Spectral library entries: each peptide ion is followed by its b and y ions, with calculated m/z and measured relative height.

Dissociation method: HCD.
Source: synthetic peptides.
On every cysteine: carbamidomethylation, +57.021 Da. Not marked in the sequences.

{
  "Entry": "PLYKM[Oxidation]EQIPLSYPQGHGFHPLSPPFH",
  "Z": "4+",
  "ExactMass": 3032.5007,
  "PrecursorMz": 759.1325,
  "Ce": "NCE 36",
  "peak_list": [[497.251,999,"y4"],[156.077,865,"y1"],[211.144,669,"b2"],[794.420,340,"y7"],[360.187,290,"y9(3+)"],[777.884,241,"y14(2+)"],[584.283,238,"y5"],[778.380,225,"b6"],[906.439,218,"b7"],[400.198,199,"y3"],[1019.523,135,"b8"],[374.207,116,"b3"],[665.328,94,"y12(2+)"],[1554.760,93,"y14"],[453.723,93,"b7(2+)"],[502.302,87,"b4"],[1272.627,77,"y11"],[1135.568,73,"y10"],[303.145,69,"y2"],[1078.547,60,"y9"],[959.473,55,"y17(2+)"],[859.415,51,"y15(2+)"],[602.290,50,"y16(3+)"],[1008.000,48,"y18(2+)"],[931.478,46,"y8"],[846.426,43,"b22(3+)"]]
}

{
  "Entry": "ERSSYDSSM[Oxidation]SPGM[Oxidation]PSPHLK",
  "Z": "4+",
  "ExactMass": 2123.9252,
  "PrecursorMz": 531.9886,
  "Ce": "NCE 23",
  "peak_list": [[533.771,999,"y10(2+)"],[490.255,923,"y9(2+)"],[607.289,671,"y11(2+)"],[678.393,627,"y6"],[738.305,528,"b6"],[650.805,339,"y12(2+)"],[494.309,277,"y4"],[825.337,267,"b7"],[694.321,201,"y13(2+)"],[463.216,195,"y13(3+)"],[623.278,173,"b5"],[434.206,170,"y12(3+)"],[460.215,161,"b4"],[405.195,150,"y11(3+)"],[530.206,84,"b9(2+)"],[147.113,75,"y1"],[456.688,63,"b8(2+)"],[339.700,61,"y6(2+)"],[369.656,61,"b6(2+)"],[979.503,60,"y9"],[260.197,59,"y2"],[413.172,56,"b7(2+)"],[1066.535,46,"y10"],[327.173,41,"y9(3+)"]]
}

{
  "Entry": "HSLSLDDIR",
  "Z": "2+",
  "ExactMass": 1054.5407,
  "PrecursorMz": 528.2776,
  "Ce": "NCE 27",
  "peak_list": [[288.203,999,"y2"],[768.352,492,"b7"],[918.489,479,"y8"],[225.098,378,"b2"],[831.457,369,"y7"],[718.373,195,"y6"],[175.119,91,"y1"],[338.182,65,"b3"],[403.230,61,"y3"],[631.341,42,"y5"],[653.325,40,"b6"],[518.257,24,"y4"],[538.298,23,"b5"],[425.214,21,"b4"],[881.436,16,"b8"]]
}

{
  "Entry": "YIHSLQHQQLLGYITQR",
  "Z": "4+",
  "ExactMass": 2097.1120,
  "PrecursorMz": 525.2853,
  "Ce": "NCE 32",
  "peak_list": [[404.225,999,"y3"],[568.286,863,"b9(2+)"],[624.828,476,"b10(2+)"],[709.881,432,"b12(2+)"],[517.309,388,"y4"],[737.394,307,"y6"],[303.178,136,"y2"],[504.257,128,"b8(2+)"],[175.119,117,"y1"],[681.370,110,"b11(2+)"],[414.214,104,"b3"],[680.373,81,"y5"],[791.412,62,"b13(2+)"],[259.158,49,"y4(2+)"],[1007.506,38,"b8"],[202.616,23,"y3(2+)"],[879.447,23,"b7"],[742.388,21,"b6"],[277.155,20,"b2"],[440.227,17,"b7(2+)"],[850.478,16,"y7"],[1135.564,14,"b9"],[379.193,13,"b9(3+)"]]
}

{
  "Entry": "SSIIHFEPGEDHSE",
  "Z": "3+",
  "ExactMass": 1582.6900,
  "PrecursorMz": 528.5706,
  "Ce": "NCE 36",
  "peak_list": [[770.295,999,"y7"],[372.151,388,"y3"],[673.242,358,"y6"],[175.071,350,"b2"],[592.236,292,"y10(2+)"],[385.651,268,"y7(2+)"],[1046.406,221,"y9"],[487.178,186,"y4"],[538.298,166,"b5"],[235.092,137,"y2"],[899.338,130,"y8"],[685.367,101,"b6"],[148.060,77,"y1"],[814.409,76,"b7"],[288.155,75,"b3"],[616.221,72,"y5"],[1183.465,56,"y10"],[648.778,50,"y11(2+)"],[401.239,18,"b4"],[748.836,17,"y13(2+)"]]
}

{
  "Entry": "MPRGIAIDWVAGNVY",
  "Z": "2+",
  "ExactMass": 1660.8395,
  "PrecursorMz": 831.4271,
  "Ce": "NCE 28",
  "peak_list": [[740.890,999,"b14(2+)"],[691.356,531,"b13(2+)"],[1139.603,508,"b10"],[570.305,296,"b10(2+)"],[854.455,294,"b8"],[1210.640,290,"b11"],[1040.535,263,"b9"],[739.428,254,"b7"],[520.771,240,"b9(2+)"],[281.150,203,"y2"],[605.824,178,"b11(2+)"],[1381.704,162,"b13"],[634.334,156,"b12(2+)"],[1267.662,120,"b12"],[626.344,112,"b6"],[523.251,109,"y5"],[182.081,90,"y1"],[555.307,80,"b5"],[452.214,56,"y4"],[622.320,50,"y6"],[808.399,34,"y7"],[385.202,32,"b3"],[395.193,32,"y3"],[427.731,23,"b8(2+)"],[765.907,21,"y14(2+)"],[1480.773,13,"b14"],[442.223,11,"b4"]]
}

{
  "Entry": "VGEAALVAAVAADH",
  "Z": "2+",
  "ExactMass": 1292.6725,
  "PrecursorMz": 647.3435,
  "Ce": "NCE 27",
  "peak_list": [[654.321,999,"y7"],[753.389,977,"y8"],[866.473,694,"y9"],[541.298,487,"b6"],[937.510,421,"y10"],[583.283,375,"y6"],[428.214,346,"b5"],[413.178,269,"y4"],[512.246,251,"y5"],[357.177,251,"b4"],[286.140,250,"b3"],[1008.547,224,"y11"],[640.366,182,"b7"],[342.141,146,"y3"],[156.077,130,"y1"],[157.097,121,"b2"],[711.404,120,"b8"],[271.104,110,"y2"],[782.441,95,"b9"],[1194.611,94,"y13"],[881.509,30,"b10"],[1137.590,23,"y12"],[1138.610,18,"b13"]]
}

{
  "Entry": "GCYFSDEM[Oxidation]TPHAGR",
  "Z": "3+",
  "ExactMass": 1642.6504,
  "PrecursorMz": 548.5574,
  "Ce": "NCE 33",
  "peak_list": [[537.289,999,"y5"],[218.059,801,"b2"],[558.741,609,"y10(2+)"],[638.337,385,"y6"],[175.119,354,"y1"],[632.275,314,"y11(2+)"],[303.178,265,"y3"],[232.140,225,"y2"],[785.372,213,"y7"],[381.123,178,"b3"],[440.236,158,"y4"],[457.711,148,"y8(2+)"],[1116.474,129,"y10"],[713.806,128,"y12(2+)"],[914.415,116,"y8"]]
}

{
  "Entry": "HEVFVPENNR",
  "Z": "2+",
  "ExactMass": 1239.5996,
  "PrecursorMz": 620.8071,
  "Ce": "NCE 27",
  "peak_list": [[267.109,999,"b2"],[974.505,817,"y8"],[612.314,788,"b5"],[629.300,767,"y5"],[875.437,534,"y7"],[366.177,412,"b3"],[513.246,287,"b4"],[1103.548,241,"y9"],[728.369,173,"y6"],[175.119,149,"y1"],[403.205,54,"y3"],[532.247,52,"y4"]]
}